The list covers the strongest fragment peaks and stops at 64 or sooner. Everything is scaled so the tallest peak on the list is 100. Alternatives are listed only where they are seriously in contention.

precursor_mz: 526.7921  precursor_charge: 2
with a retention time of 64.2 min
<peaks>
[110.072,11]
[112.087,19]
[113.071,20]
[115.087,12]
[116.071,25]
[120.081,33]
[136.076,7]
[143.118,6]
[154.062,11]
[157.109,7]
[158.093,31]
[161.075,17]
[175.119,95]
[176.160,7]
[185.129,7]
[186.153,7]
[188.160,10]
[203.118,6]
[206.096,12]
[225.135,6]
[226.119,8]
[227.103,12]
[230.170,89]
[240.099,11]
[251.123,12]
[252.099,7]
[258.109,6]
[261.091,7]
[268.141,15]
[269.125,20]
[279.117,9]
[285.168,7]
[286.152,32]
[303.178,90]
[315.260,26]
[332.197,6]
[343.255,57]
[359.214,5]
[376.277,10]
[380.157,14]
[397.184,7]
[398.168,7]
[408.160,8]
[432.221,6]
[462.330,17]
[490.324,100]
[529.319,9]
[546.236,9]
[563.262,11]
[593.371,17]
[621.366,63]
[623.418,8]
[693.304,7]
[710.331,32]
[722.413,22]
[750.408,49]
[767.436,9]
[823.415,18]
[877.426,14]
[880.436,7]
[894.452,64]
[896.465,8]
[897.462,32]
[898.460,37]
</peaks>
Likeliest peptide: (+229.16)-IFMEGAR
Estimated probability: 50%
Lower-ranked matches: (+229.16)-LFMEGAR [50%]
The I/L forms fit the peaks equally well.
Explained peaks for the leading candidate: y1 +R = 175.119, y3 +GA = 303.178, y4 +E = 432.221, y5 +M = 563.262, y6 +F = 710.331, b1 +(+229.16)-I = 343.255, b2 +F = 490.324, b3 +M = 621.366, b4 +E = 750.408, y1-H2O = 157.109, y1-NH3 = 158.093, y3-H2O = 285.168, y3-NH3 = 286.152, y5-NH3 = 546.236, y6-NH3 = 693.304, a1 = 315.260, a2 = 462.330, a3 = 593.371, a4 = 722.413, EGA-H2O internal = 240.099, FM-CO internal = 251.123, EGA internal = 258.109, ME internal = 261.091, FM internal = 279.117, FME internal = 408.160, imm. R-NH3 = 112.087, imm. F = 120.081, whole tag = 230.170

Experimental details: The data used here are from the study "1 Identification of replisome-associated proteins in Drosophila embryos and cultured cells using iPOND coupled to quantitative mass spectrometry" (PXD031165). The sample comes from Drosophila melanogaster. Sample details: extract: iPOND streptavidin pull-down of EdU-labelled nascent chromatin; multiplexed conditions: EdU pulse and thymidine chase replicates. Proteins were subjected to digestion with trypsin. Fragmentation method: HCD.